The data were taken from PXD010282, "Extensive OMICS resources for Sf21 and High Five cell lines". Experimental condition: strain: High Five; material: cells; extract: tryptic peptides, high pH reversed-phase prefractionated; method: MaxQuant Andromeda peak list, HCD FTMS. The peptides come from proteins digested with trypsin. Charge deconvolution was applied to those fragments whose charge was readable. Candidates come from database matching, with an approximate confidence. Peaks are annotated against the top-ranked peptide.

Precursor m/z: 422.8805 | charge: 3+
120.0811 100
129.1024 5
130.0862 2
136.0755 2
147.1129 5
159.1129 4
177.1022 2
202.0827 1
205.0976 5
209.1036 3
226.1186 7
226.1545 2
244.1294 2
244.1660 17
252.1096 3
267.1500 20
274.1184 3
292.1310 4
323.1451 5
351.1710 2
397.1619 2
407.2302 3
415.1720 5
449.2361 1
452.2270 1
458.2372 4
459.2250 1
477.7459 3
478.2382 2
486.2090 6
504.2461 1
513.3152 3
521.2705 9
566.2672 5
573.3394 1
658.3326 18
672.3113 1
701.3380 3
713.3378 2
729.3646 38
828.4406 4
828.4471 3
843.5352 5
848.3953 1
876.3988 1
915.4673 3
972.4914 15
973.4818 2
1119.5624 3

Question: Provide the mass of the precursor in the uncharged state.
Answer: The m/z less the proton mass (1.00728), all multiplied by 3, is 1265.620 Da.

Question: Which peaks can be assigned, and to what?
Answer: 120.0811 immonium F, 129.1024 y1-H2O, 130.0862 y1-NH3, 136.0755 immonium Y, 147.1129 y1, 177.1022 int(FG-CO), 205.0976 int(FG), 209.1036 int(AH), 226.1186 int(GSV-H2O), 226.1545 y2-H2O, 244.1294 int(GSV), 244.1660 y2, 252.1096 int(HN), 267.1500 a2, 274.1184 int(FGS-H2O), 292.1310 int(FGS), 323.1451 int(AHN), 407.2302 y3, 415.1720 int(HNY), 449.2361 y8-H2O²⁺, 458.2372 y8²⁺, 477.7459 y9-H2O²⁺, 478.2382 y9-NH3²⁺, 486.2090 int(AHNY), 504.2461 y4-NH3, 521.2705 y4, 658.3326 y5, 729.3646 y6, 828.4406 y7, 915.4673 y8, 972.4914 y9, 1119.5624 y10

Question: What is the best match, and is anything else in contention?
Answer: FFGSVAHNYPK
Conf.: 99%
Competing matches: nothing close

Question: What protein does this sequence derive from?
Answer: 26S proteasome non-ATPase regulatory subunit 5 (LOC113500662, A0A7E5WAV8, Trichoplusia ni), residues 273 to 283.